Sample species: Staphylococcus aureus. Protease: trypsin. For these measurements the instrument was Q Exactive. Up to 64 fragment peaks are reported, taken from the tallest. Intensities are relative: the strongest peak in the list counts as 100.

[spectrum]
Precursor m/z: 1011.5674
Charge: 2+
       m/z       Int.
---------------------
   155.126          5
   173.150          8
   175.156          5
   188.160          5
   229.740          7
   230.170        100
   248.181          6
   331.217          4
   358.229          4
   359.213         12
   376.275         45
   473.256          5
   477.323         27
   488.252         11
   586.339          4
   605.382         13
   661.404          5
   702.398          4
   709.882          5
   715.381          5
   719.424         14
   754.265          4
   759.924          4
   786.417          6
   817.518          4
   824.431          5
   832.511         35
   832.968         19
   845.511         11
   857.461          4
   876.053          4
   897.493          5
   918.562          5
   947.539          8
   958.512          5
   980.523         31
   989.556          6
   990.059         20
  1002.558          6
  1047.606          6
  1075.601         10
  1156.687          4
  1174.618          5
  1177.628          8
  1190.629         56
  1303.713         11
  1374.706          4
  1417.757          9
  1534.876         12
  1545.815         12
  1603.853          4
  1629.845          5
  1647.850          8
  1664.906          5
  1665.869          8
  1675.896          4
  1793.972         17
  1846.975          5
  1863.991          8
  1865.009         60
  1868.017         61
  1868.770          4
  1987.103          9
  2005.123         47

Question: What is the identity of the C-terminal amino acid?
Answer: K (lysine).

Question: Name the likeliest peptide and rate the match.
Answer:
#1 [TMT6plex]-EEK[TMT6plex]TEDINQTK[TMT6plex]: 0.99

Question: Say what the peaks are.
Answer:
- 230.170: intact tag
- 331.217: a1
- 359.213: b1
- 376.275: y1
- 477.323: y2
- 488.252: b2
- 605.382: y3
- 702.398: y4-17
- 719.424: y4
- 817.518: a3
- 832.511: y5
- 845.511: b3
- 947.539: y6
- 1002.558: p-18^2
- 1047.606: a5
- 1075.601: b5
- 1177.628: y8
- 1190.629: b6
- 1303.713: b7
- 1417.757: b8
- 1534.876: y9
- 1545.815: b9
- 1629.845: b10-17

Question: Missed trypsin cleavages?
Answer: The peptide has 1, after K3.

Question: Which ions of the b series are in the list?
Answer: b1, b2, b3, b5, b6, b7, b8 and b9.

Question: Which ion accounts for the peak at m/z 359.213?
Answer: Assignment for m/z 359.213: b1, i.e. the first residue (E), charge 1+.

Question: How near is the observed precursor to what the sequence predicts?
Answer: Against the calculated m/z of 1011.5697, the error is -2.3 ppm.